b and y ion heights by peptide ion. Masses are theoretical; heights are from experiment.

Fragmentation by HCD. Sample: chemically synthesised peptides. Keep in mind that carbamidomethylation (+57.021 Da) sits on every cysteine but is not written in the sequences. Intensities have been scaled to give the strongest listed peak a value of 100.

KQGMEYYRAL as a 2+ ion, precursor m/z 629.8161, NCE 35
132.1019 2.99 (y(1))
203.1390 2.99 (y(2))
257.1608 17.91 (b(2))
314.1823 2.99 (b(3))
359.2401 10.45 (y(3))
522.3035 16.42 (y(4))
528.7502 4.48 (b(8)++)
574.2654 1.49 (b(5))
685.3668 26.88 (y(5))
737.3287 1.49 (b(6))
814.4094 19.41 (y(6))
945.4499 10.45 (y(7))
1002.4713 100.00 (y(8))
1130.5299 40.31 (y(9))

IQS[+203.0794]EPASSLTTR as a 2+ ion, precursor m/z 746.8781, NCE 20
242.1499 100.00 (b(2))
276.1666 2.00 (y(2))
377.2143 6.00 (y(3))
532.2613 2.00 (b(3))
577.3304 8.00 (y(5))
626.3068 7.00 (y(10)++)
661.3039 7.00 (b(4))
664.3624 7.00 (y(6))
690.3361 2.00 (y(11)++)
735.3995 1.00 (y(7))
832.4523 93.99 (y(8))
961.4949 12.00 (y(9))
1251.6063 26.00 (y(10))

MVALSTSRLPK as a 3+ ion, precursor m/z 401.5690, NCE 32
147.1128 6.00 (y(1))
231.1162 12.00 (b(2))
244.1656 16.00 (y(2))
302.1533 3.00 (b(3))
351.2189 5.00 (y(6)++)
357.2496 2.00 (y(3))
394.7349 17.00 (y(7)++)
451.2769 16.00 (y(8)++)
486.7955 16.00 (y(9)++)
513.3508 3.00 (y(4))
536.3297 5.00 (y(10)++)
600.3828 22.00 (y(5))
701.4304 35.01 (y(6))
788.4625 100.00 (y(7))
901.5466 16.00 (y(8))
972.5837 5.00 (y(9))

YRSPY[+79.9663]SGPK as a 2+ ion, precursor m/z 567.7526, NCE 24
244.1656 39.99 (y(2))
301.1870 17.00 (y(3))
320.1717 73.00 (b(2))
388.2191 6.00 (y(4))
407.2037 62.99 (b(3))
446.1735 5.00 (b(7)++)
486.2209 11.00 (y(8)++)
494.6999 9.00 (b(8)++)
728.3015 72.02 (y(6))
747.2862 10.00 (b(5))
815.3335 100.00 (y(7))
834.3182 11.00 (b(6))
891.3397 74.02 (b(7))
988.3924 6.00 (b(8))

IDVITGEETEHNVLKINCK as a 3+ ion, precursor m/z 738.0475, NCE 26
147.1128 4.00 (y(1))
229.1183 17.00 (b(2))
328.1867 32.01 (b(3))
421.1864 3.00 (y(3))
441.2708 6.00 (b(4))
534.2704 3.00 (y(4))
542.3184 4.00 (b(5))
563.3135 2.00 (y(9)++)
678.3586 4.00 (y(11)++)
742.8799 7.00 (y(12)++)
775.4495 4.00 (y(6))
807.4012 6.00 (y(13)++)
835.9120 46.00 (y(14)++)
886.4358 100.00 (y(15)++)
942.9778 40.99 (y(16)++)
992.5120 31.01 (y(17)++)
1050.0255 26.00 (y(18)++)
1355.7100 2.00 (y(11))

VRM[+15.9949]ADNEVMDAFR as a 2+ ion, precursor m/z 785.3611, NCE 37
175.1190 39.99 (y(1))
256.1768 12.00 (b(2))
322.1874 10.00 (y(2))
393.2245 100.00 (y(3))
416.6845 2.00 (b(7)++)
491.2266 5.00 (y(8)++)
508.2514 10.00 (y(4))
589.2762 6.00 (b(5))
639.2919 12.00 (y(5))
735.8268 3.00 (y(12)++)
738.3604 17.00 (y(6))
832.3618 6.00 (b(7))
981.4459 46.00 (y(8))
1096.4728 14.00 (y(9))
1167.5099 16.00 (y(10))
1177.4977 6.00 (b(10))

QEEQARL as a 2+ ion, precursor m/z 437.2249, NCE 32
132.1019 21.69 (y(1))
258.1085 14.45 (b(2))
288.2030 32.52 (y(2))
359.2401 59.03 (y(3))
371.6776 100.00 (b(6)++)
387.1510 3.61 (b(3))
487.2987 49.39 (y(4))
616.3413 80.71 (y(5))
745.3839 20.48 (y(6))

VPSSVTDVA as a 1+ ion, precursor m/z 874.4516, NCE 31
197.1284 22.00 (b(2))
284.1605 10.00 (b(3))
371.1925 74.02 (b(4))
470.2609 32.01 (b(5))
571.3086 12.00 (b(6))
686.3356 100.00 (b(7))
785.4039 35.01 (b(8))

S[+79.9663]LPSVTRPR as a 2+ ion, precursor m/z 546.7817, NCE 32
175.1190 3.00 (y(1))
272.1717 5.00 (y(2))
314.6981 1.00 (y(5)++)
358.2141 1.00 (y(6)++)
406.7405 100.00 (y(7)++)
428.2728 1.00 (y(3))
463.2825 27.00 (y(8)++)
529.3205 4.00 (y(4))
628.3889 4.00 (y(5))
715.4210 9.00 (y(6))
812.4737 11.00 (y(7))

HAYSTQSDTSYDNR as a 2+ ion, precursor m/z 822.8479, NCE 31
175.1190 6.00 (y(1))
209.1033 100.00 (b(2))
289.1619 50.98 (y(2))
372.1666 18.99 (b(3))
404.1888 3.00 (y(3))
459.1987 6.00 (b(4))
560.2463 2.00 (b(5))
567.2521 2.00 (y(4))
654.2842 4.00 (y(5))
688.3049 3.00 (b(6))
755.3318 25.00 (y(6))
775.3369 1.00 (b(7))
870.3588 6.00 (y(7))
890.3639 4.00 (b(8))
957.3908 18.01 (y(8))
1085.4495 10.00 (y(9))
1186.4971 14.00 (y(10))
1273.5292 37.01 (y(11))
1356.5338 7.00 (b(12))
1436.5924 73.00 (y(12))
1507.6295 23.00 (y(13))

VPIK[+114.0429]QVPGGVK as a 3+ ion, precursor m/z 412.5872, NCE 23
147.1128 2.00 (y(1))
197.1284 4.00 (b(2))
229.1421 33.01 (y(5)++)
276.6788 1.00 (b(4)++)
303.2027 1.00 (y(3))
310.2125 2.00 (b(3))
340.7081 12.00 (b(5)++)
360.2242 8.00 (y(4))
390.2423 11.00 (b(6)++)
438.7687 1.00 (b(7)++)
457.2769 100.00 (y(5))
463.7745 3.00 (y(8)++)
520.3166 4.00 (y(9)++)
556.3453 5.00 (y(6))
568.8430 23.00 (y(10)++)
680.4090 18.99 (b(5))
684.4039 2.00 (y(7))
779.4774 11.00 (b(6))

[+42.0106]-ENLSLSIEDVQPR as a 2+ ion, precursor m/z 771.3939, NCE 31
175.1190 7.00 (y(1))
272.1717 49.00 (y(2))
286.1034 77.00 (b(2))
399.1874 54.98 (b(3))
400.2303 33.01 (y(3))
486.2195 30.00 (b(4))
499.2987 22.00 (y(4))
599.3035 3.00 (b(5))
614.3256 21.00 (y(5))
686.3356 8.00 (b(6))
743.3682 52.98 (y(6))
856.4523 34.01 (y(7))
943.4843 100.00 (y(8))
1056.5684 40.99 (y(9))
1143.6005 56.98 (y(10))
1256.6844 3.00 (y(11))

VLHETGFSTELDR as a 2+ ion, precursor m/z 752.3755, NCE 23
175.1190 5.00 (y(1))
213.1598 1.00 (b(2))
350.2187 18.99 (b(3))
403.2299 2.00 (y(3))
479.2613 14.00 (b(4))
580.3090 10.00 (b(5))
633.3203 2.00 (y(5))
646.2993 100.00 (y(11)++)
702.8413 11.00 (y(12)++)
720.3522 7.00 (y(6))
784.3988 4.00 (b(7))
867.4207 5.00 (y(7))
924.4421 15.00 (y(8))
1025.4899 21.00 (y(9))
1154.5323 18.01 (y(10))
1291.5913 3.00 (y(11))
1329.6321 3.00 (b(12))